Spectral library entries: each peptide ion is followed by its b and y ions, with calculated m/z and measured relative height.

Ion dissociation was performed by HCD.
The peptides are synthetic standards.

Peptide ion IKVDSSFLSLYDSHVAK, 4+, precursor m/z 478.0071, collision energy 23
147.113 6 y1+
218.150 6 y2+
242.186 2 b2+
271.158 5 y5++
315.676 4 b6++
317.218 3 y3+
328.672 2 y6++
340.510 6 y9+++
378.205 18 y10+++
389.211 4 b7++
410.203 39 y7++
427.228 3 y11+++
445.753 3 b8++
454.277 2 y4+
456.282 2 b4+
466.745 34 y8++
510.261 100 y9++
541.309 10 y5+
543.314 3 b5+
566.803 33 y10++
630.346 23 b6+
640.338 11 y11++
656.336 26 y6+
683.854 1 y12++
777.414 60 b7+
819.400 53 y7+
890.498 6 b8+
932.484 5 y8+
977.530 2 b9+
1019.516 6 y9+

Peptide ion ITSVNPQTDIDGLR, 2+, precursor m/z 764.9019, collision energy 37
175.119 16 y1+
215.139 15 b2+
288.203 1 y2+
302.171 2 b3+
345.224 74 y3+
460.251 9 y4+
507.764 10 y9++
573.336 33 y5+
688.362 11 y6+
789.410 24 y7+
917.469 10 y8+
1014.521 100 y9+
1128.564 32 y10+
1227.633 5 y11+
1314.665 8 y12+
1415.713 2 y13+

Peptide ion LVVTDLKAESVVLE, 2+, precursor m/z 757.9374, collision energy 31
148.060 44 y1+
213.160 78 b2+
261.145 100 y2+
312.228 10 b3+
360.213 6 y3+
413.276 4 b4+
528.303 12 b5+
528.800 10 b10++
578.335 6 b11++
641.387 11 b6+
746.393 4 y7+
840.519 10 b8+
969.562 10 b9+
987.572 5 y9+
1056.594 25 b10+
1155.662 39 b11+
1203.647 10 y11+
1254.730 25 b12+
1302.715 6 y12+

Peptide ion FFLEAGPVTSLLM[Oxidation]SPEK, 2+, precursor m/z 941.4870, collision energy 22
147.113 2 y1+
295.144 29 b2+
373.208 9 y3+
408.228 21 b3+
460.240 12 y4+
537.271 29 b4+
607.276 9 y5+
608.308 33 b5+
609.326 7 y11++
637.837 4 y12++
665.329 33 b6+
673.355 8 y13++
720.360 9 y6+
737.877 16 y14++
794.419 45 y15++
833.444 7 y7+
861.451 11 b8+
867.953 5 y16++
920.476 18 y8+
962.498 7 b9+
1021.523 24 y9+
1049.530 3 b10+
1120.592 2 y10+
1162.614 2 b11+
1217.645 81 y11+
1274.666 100 y12+
1345.703 52 y13+
1422.734 5 b13+
1474.746 20 y14+
1509.766 4 b14+
1587.830 7 y15+
1735.861 1 b16+

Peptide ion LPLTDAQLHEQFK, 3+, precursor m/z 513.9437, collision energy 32
147.113 10 y1+
211.144 37 b2+
294.181 13 y2+
344.674 10 y5++
401.216 5 y6++
422.240 7 y3+
465.246 1 y7++
500.764 22 y8++
551.282 17 y4+
558.278 21 y9++
608.801 100 y10++
665.344 62 y11++
688.341 38 y5+
713.870 33 y12++
739.398 3 b7+
801.425 22 y6+
929.484 10 y7+
1000.521 9 y8+
1115.548 15 y9+
1216.596 16 y10+
1329.680 3 y11+

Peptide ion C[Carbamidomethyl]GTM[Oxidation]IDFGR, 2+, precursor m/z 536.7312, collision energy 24
175.119 8 y1+
218.059 32 b2+
232.140 22 y2+
304.164 2 y5++
319.107 43 b3+
377.681 8 y6++
379.209 67 y3+
428.205 27 y7++
466.142 24 b4+
494.236 100 y4+
579.227 11 b5+
607.320 71 y5+
694.253 18 b6+
754.355 51 y6+
855.403 36 y7+
912.424 21 y8+

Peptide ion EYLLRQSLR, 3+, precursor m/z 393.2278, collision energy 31
175.119 22 y1+
288.203 4 y2+
330.201 41 y5++
375.235 8 y3+
386.743 100 y6++
443.285 85 y7++
503.294 17 y4+
524.817 13 y8++

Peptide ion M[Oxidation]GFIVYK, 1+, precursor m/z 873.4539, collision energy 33
147.113 11 y1+
205.064 24 b2+
310.176 33 y2+
352.133 100 b3+
409.245 34 y3+
465.217 39 b4+
522.329 12 y4+
564.285 18 b5+
669.397 4 y5+
726.419 4 y6+
727.348 3 b6+

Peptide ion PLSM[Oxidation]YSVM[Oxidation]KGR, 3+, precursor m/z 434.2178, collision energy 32
175.119 23 y1+
180.621 4 y3++
211.144 50 b2+
232.140 60 y2+
254.139 19 y4++
298.176 19 b3+
303.673 12 y5++
347.189 19 y6++
360.235 90 y3+
428.721 40 y7++
445.212 54 b4+
502.239 31 y8++
507.271 100 y4+
545.755 69 y9++
602.297 29 y10++
606.339 44 y5+
608.275 23 b5+
693.371 73 y6+
695.307 13 b6+
856.435 63 y7+
1003.470 4 y8+
1090.502 2 y9+

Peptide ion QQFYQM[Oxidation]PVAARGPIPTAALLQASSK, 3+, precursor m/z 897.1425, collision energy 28
147.113 3 y1+
234.145 9 y2+
257.124 20 b2+
321.177 12 y3+
392.214 12 y4+
404.193 9 b3+
520.273 7 y5+
543.811 9 y11++
567.256 5 b4+
633.357 9 y6+
695.315 2 b5+
746.441 4 y7+
755.441 6 y15++
790.960 10 y16++
817.478 6 y8+
826.478 15 y17++
888.515 5 y9+
924.539 100 y19++
989.563 5 y10+
998.056 26 y20++
1062.086 15 y21++
1085.578 2 b20++
1086.615 25 y11+
1143.617 15 y22++
1199.699 2 y12+
1217.152 20 y23++
1296.752 2 y13+
1353.774 2 y14+

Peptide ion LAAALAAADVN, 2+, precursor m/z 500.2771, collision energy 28
133.061 100 y1+
185.128 11 b2+
232.129 16 y2+
256.166 12 b3+
327.203 28 b4+
347.156 3 y3+
418.193 7 y4+
440.287 22 b5+
489.230 6 y5+
511.324 27 b6+
560.267 5 y6+
582.361 23 b7+
653.398 11 b8+
673.352 2 y7+
768.425 36 b9+
867.493 3 b10+

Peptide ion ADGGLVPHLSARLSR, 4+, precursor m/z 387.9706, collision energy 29
175.119 2 y1+
187.071 7 b2+
313.854 5 y8+++
345.206 2 y6++
346.205 21 y9+++
379.228 3 y10+++
401.748 6 y7++
454.937 1 y13+++
470.278 10 y8++
518.804 100 y9++
568.338 12 y10++
624.880 2 y11++
653.391 2 y12++

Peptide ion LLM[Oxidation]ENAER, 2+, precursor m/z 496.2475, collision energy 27
175.119 5 y1+
227.175 25 b2+
304.162 3 y2+
374.211 6 b3+
375.199 5 y3+
383.163 30 y6++
439.705 34 y7++
489.242 13 y4+
503.253 1 b4+
618.284 40 y5+
765.320 100 y6+
878.404 16 y7+

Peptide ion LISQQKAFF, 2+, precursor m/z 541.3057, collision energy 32
166.086 100 y1+
227.175 60 b2+
313.155 28 y2+
314.207 8 b3+
428.222 5 y7++
512.287 39 y4+
570.325 7 b5+
640.345 32 y5+
698.420 5 b6+
768.404 9 y6+
769.457 36 b7+
855.436 99 y7+
916.525 15 b8+
968.520 10 y8+